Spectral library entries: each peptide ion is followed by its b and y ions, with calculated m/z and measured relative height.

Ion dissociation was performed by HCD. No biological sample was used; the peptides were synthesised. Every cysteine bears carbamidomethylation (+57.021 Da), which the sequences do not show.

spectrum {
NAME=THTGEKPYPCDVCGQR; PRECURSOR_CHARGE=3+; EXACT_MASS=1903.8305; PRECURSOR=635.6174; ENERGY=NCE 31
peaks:
175.119(8) [y1]
239.114(100) [b2]
340.162(16) [b3]
360.199(7) [y3]
376.190(4) [b7++]
397.183(3) [b4]
457.722(5) [b8++]
496.208(65) [y8++]
520.230(18) [y4]
526.226(8) [b5]
586.264(2) [b10++]
619.298(20) [y5]
654.321(5) [b6]
690.313(12) [y11++]
734.325(23) [y6]
754.835(3) [y12++]
783.345(22) [y13++]
833.869(53) [y14++]
894.356(25) [y7]
914.437(8) [b8]
991.408(82) [y8]
1154.472(10) [y9]
1251.525(51) [y10]
}

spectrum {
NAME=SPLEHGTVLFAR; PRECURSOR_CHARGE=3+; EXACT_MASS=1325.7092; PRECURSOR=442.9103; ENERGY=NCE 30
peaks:
175.119(31) [y1]
185.092(13) [b2]
197.116(2) [y3++]
246.156(19) [y2]
253.658(6) [y4++]
282.642(5) [b5++]
298.176(1) [b3]
311.153(3) [b6++]
361.677(6) [b7++]
393.224(100) [y3]
411.211(1) [b8++]
450.756(47) [y8++]
506.309(91) [y4]
515.277(13) [y9++]
571.819(34) [y10++]
605.377(32) [y5]
620.346(31) [y11++]
621.299(4) [b6]
706.425(16) [y6]
722.347(14) [b7]
763.446(44) [y7]
821.415(10) [b8]
900.505(13) [y8]
934.499(1) [b9]
1029.548(6) [y9]
}

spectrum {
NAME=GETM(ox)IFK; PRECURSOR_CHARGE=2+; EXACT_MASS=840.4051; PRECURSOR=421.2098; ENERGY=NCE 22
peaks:
147.113(18) [y1]
187.071(41) [b2]
288.119(3) [b3]
294.181(17) [y2]
328.178(21) [y5++]
392.699(2) [y6++]
407.265(8) [y3]
435.154(2) [b4]
548.238(4) [b5]
554.301(12) [y4]
655.348(100) [y5]
695.307(4) [b6]
}